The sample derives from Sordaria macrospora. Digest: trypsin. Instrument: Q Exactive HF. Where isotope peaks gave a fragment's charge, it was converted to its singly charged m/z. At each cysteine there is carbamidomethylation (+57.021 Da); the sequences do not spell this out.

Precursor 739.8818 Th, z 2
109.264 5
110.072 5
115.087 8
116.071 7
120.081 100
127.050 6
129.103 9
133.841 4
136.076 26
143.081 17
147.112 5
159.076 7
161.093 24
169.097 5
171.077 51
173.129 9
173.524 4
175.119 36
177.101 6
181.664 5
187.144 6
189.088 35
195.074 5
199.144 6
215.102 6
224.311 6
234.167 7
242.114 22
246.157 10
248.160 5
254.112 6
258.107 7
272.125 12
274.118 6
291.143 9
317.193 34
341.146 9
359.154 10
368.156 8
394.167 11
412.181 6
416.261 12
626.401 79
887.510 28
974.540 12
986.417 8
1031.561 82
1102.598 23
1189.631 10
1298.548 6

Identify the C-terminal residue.
Residue: arginine (R).

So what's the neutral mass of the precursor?
The value is 1477.749 Da, the product of (m/z − 1.00728) and 2.

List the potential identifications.
TSTSAGSFNPIVAAR - 99%

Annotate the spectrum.
y1 175.119
y2 246.157
y3 317.193
y4 416.261
y6 626.401
y8 887.510
y9 974.540
y10 1031.561
y11 1102.598
y12 1189.631
b2 189.088
b2-H2O 171.077
b3-H2O 272.125
b4-H2O 359.154
a2 161.093
internal AA-CO 115.087
internal AA 143.081
internal SA 159.076
imm(F) 120.081